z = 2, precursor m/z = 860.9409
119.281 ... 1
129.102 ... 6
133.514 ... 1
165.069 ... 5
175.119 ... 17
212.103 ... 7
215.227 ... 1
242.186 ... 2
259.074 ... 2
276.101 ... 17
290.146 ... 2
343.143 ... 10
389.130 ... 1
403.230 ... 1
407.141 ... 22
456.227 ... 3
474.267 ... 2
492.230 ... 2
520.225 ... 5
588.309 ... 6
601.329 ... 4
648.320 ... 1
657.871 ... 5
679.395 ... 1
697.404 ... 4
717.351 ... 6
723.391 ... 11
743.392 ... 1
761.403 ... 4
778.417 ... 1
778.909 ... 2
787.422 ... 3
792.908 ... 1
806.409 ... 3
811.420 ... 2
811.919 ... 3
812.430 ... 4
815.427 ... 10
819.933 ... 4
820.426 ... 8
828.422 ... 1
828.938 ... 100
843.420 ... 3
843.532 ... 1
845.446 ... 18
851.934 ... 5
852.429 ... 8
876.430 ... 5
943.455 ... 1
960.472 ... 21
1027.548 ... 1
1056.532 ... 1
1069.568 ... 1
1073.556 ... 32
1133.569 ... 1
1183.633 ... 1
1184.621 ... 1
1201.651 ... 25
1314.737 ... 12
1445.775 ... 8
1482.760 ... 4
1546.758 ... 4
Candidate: M[+15.9949]QMLKLDKENAIDR [50%] or M[+15.9949]QMLKLDKENALDR [50%]
The sequence fits with Ile and with Leu.
Neutral mass: 1719.867 Da
Identified fragments (first sequence):
y1+	175.119
y2+	290.146
y3+	403.230
y4+	474.267
y5+	588.309
y6+	717.351
y7+	845.446
y8+	960.472
y9+	1073.556
y10+	1201.651
y10++	601.329
y11+	1314.737
y11++	657.871
y12+	1445.775
y12++	723.391
y13++	787.422
b2+	276.101
b3+	407.141
b4+	520.225
b5+	648.320
b6+	761.403
b7+	876.430
b9+	1133.569
b13+	1546.758
y7-NH3+	828.422
y8-NH3+	943.455
y9-NH3+	1056.532
y10-H2O+	1183.633
y10-NH3+	1184.621
y13-H2O++	778.417
y13-NH3++	778.909
b2-CH4SO+	212.103
b2-NH3+	259.074
b3-CH4SO+	343.143
b3-H2O+	389.130
b4-CH4SO+	456.227
b6-CH4SO+	697.404
b6-H2O+	743.392
b7-CH4SO+	812.430
b9-CH4SO+	1069.568
b13-CH4SO+	1482.760
a4+	492.230
parent-CH4SO++	828.938
parent-H2O++	851.934
parent-NH3++	852.429
int LK	242.186

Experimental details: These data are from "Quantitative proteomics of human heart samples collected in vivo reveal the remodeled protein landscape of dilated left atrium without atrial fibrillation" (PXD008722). Organism: Homo sapiens. Peptides were produced with trypsin as the protease. Tandem mass spectra were obtained on Q Exactive by means of HCD fragmentation.